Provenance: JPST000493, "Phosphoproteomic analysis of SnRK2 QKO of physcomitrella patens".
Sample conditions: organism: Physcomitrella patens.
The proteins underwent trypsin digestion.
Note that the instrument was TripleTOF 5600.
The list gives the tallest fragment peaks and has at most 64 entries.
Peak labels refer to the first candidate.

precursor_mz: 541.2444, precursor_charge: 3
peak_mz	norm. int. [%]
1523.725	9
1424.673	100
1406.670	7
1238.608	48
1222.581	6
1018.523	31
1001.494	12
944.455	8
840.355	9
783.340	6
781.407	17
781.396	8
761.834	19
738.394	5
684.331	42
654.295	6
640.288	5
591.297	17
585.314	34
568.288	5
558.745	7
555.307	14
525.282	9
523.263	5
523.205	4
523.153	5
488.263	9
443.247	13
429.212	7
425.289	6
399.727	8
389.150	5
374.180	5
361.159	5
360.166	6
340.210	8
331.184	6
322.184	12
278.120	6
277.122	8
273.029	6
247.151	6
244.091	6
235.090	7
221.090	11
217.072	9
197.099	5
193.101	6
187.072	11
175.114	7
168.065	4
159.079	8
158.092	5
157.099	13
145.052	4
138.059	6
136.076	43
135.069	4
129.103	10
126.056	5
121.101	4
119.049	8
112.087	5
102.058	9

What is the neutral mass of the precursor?
That works out to 1620.711 Da: (m/z − 1.00728) × 3.

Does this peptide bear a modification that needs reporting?
Yes, namely phosphorylation on S12.

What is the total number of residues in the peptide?
It contains 14 residues.

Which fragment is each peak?
  322.184 y2 +FR
  558.745 y9(2+)
  640.288 y10(2+) +Y
  761.834 y13(2+) +GEG
  157.099 b2 +VG
  783.340 b8
  158.092 y1-NH3
  488.263 y4-H3PO4
  585.314 y5-H3PO4
  399.727 y7-H3PO4(2+)
  1018.523 y9-H3PO4
  591.297 y10-H3PO4(2+)
  1238.608 y11-H3PO4
  684.331 y12-H3PO4(2+)
  1424.673 y13-H3PO4
  129.103 a2
  159.079 int(GE-CO)
  187.072 int(GE)
  112.087 Imm-R-NH3
  136.076 Imm-Y

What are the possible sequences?
VGEGYGYGRPPS(ph)FR (99%)